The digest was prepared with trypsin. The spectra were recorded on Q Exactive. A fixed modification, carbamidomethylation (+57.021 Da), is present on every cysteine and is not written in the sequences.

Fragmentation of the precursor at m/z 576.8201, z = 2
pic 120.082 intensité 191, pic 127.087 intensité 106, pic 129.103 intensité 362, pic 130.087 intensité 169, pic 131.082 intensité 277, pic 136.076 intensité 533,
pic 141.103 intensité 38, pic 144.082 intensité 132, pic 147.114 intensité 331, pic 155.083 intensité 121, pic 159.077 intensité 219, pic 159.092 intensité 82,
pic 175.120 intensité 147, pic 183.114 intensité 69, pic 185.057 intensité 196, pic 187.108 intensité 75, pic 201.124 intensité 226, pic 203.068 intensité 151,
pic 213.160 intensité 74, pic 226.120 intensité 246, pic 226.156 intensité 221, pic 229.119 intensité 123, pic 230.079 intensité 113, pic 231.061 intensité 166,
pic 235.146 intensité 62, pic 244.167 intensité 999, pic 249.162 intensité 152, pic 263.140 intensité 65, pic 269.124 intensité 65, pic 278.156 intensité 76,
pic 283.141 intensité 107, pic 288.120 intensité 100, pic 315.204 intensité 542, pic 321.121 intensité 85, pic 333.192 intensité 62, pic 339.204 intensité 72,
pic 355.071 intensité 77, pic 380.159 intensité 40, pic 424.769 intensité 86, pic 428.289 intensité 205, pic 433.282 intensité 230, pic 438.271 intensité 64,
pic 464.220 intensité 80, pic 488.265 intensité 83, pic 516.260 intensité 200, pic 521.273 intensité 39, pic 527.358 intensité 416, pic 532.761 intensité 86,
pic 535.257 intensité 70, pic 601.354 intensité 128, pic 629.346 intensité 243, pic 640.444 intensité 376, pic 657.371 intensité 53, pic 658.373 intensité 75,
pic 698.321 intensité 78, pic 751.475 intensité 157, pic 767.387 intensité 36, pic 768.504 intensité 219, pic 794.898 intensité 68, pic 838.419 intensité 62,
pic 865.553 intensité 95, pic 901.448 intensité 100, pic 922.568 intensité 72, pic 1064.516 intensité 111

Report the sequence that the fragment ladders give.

Neutral mass 1151.626 Da (precursor m/z 576.8201, 2+).

We read the y series from the C-terminus, starting from water plus a proton (19.018):
y1 147.114: +128.096 = K
y2 244.167: +97.053 = P
y3 315.204: +71.037 = A
y4 428.289: +113.085 = L/I
y5 527.358: +99.069 = V
y6 640.444: +113.086 = L/I
y7 768.504: +128.060 = Q
y8 865.553: +97.049 = P
y9 922.568: +57.015 = G
Whole peptide (MH+) minus the last y ion: 230.06 = possibly D + D

What the steps support is (230.06 Da)GPQLVLAPK; they leave the rest open. L stands for leucine or isoleucine, which have the same mass.

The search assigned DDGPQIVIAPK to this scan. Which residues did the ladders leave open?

230.06: DD, 230.054 by calculation
Total: 1151.619 Da calculated, 1151.626 Da from the precursor.

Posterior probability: 99%
Peak labels: 244.167: y(2); 315.204: y(3); 527.358: y(5); 640.444: y(6); 129.103: y(1)-H2O; 147.114: y(1); 226.120: int. PQ; 433.282: y(8)²⁺; 226.156: y(2)-H2O; 768.504: y(7); 428.289: y(4); 130.087: y(1)-NH3; 231.061: b(2); 751.475: y(7)-NH3; 203.068: a(2); 155.083: int. GP; 283.141: int. GPQ; 127.087: int. GP-CO; 865.553: y(8); 424.769: y(8)-NH3²⁺; 213.160: int. IV; 339.204: int. PQI; 922.568: y(9); 438.271: int. PQIV